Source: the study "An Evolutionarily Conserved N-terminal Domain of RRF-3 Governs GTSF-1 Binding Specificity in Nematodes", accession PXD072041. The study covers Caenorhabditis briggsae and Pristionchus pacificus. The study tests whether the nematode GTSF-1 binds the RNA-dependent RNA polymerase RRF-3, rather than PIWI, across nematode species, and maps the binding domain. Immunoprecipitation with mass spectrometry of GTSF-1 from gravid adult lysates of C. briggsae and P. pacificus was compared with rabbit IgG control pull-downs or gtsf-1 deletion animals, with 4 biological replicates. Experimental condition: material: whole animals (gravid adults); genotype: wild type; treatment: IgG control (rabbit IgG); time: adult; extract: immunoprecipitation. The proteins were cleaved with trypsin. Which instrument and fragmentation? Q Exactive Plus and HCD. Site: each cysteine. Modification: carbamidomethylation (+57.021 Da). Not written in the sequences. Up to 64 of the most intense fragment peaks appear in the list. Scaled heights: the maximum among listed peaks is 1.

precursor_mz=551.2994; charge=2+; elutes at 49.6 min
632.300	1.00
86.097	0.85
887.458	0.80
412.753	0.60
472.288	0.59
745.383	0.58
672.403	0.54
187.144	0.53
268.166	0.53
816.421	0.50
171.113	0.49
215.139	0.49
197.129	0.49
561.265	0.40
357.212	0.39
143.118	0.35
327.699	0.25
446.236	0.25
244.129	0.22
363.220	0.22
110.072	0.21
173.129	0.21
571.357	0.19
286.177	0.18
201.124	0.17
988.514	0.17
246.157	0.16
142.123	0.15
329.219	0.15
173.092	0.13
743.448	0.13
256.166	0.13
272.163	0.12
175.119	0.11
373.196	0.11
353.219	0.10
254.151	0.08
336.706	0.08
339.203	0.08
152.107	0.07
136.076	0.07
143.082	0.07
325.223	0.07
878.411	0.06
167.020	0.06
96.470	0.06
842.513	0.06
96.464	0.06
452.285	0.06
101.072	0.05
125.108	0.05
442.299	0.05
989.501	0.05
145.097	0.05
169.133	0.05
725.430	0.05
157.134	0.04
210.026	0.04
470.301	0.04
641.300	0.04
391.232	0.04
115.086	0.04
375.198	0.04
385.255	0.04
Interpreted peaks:
175.119 → y1
246.157 → y2
375.198 → y3
446.236 → y4
561.265 → y5
632.300 → y6
745.383 → y7
373.196 → y7(2+)
816.421 → y8
887.458 → y9
988.514 → y10
215.139 → b2
286.177 → b3
357.212 → b4
470.301 → b5
197.129 → b2-H2O
268.166 → b3-H2O
339.203 → b4-H2O
452.285 → b5-H2O
187.144 → a2
329.219 → a4
115.086 → internal AA-CO
143.082 → internal AA
145.097 → internal TA-CO
173.092 → internal TA
244.129 → internal TAA
256.166 → internal AAL
86.097 → immonium L/I
Top hit: LTAALADAEAR (prob. 99%)
Molecular formula: C46H80N14O17
Error: +1.5 ppm
Explained intensity: 61%
Taxon: Pristionchus pacificus
Observed mass: 1100.584 Da